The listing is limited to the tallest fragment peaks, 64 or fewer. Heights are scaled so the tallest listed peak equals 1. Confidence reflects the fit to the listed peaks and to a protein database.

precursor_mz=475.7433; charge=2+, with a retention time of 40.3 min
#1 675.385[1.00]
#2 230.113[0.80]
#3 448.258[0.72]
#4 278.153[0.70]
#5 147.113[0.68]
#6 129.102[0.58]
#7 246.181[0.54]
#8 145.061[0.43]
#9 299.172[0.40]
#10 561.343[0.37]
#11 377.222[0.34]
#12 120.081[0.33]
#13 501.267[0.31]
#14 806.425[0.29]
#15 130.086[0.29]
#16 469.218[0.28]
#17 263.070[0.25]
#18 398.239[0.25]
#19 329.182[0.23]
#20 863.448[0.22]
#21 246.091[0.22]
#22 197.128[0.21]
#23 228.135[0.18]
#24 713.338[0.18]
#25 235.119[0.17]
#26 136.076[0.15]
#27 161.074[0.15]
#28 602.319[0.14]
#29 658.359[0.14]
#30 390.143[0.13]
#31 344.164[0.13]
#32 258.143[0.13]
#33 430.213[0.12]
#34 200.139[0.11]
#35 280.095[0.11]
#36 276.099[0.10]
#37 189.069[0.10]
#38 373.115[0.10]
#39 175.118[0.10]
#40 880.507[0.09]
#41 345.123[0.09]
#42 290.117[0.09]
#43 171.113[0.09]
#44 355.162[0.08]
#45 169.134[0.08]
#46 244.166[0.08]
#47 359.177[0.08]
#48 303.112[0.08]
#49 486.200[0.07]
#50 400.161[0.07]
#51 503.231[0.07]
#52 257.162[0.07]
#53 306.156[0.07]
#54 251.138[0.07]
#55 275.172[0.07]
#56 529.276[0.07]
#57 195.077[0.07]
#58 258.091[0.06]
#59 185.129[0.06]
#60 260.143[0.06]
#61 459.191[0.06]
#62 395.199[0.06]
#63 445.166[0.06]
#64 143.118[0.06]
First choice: SGMNIAVMK (99%)
Modifications: none
Calculated mass: 949.4725 Da
Precursor error: -0.5 ppm
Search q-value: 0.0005
Organism: Dicentrarchus labrax
Precursor neutral mass: 949.472 Da
Stretches of unproven order: none
Explained peaks: 129.102 (y1-H2O), 130.086 (y1-NH3), 143.118 (internal AV-CO), 145.061 (b2), 147.113 (y1), 161.074 (internal GM-CO), 171.113 (internal AV), 185.129 (internal IA), 189.069 (internal GM), 200.139 (internal NI-CO), 228.135 (internal NI), 246.091 (internal MN), 258.091 (b3-H2O), 260.143 (y2-H2O), 276.099 (b3), 278.153 (y2), 299.172 (internal NIA), 303.112 (internal GMN), 359.177 (internal MNI), 373.115 (b4-NH3), 377.222 (y3), 390.143 (b4), 395.199 (y7-NH3^2), 398.239 (internal NIAV), 430.213 (internal MNIA), 448.258 (y4), 486.200 (b5-NH3), 503.231 (b5), 561.343 (y5), 658.359 (y6-NH3), 675.385 (y6), 806.425 (y7), 863.448 (y8)

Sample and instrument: Species: Dicentrarchus labrax. Recorded for this sample: material: blood serum. Protease for the digest: trypsin. Spectra from Orbitrap Exploris 480.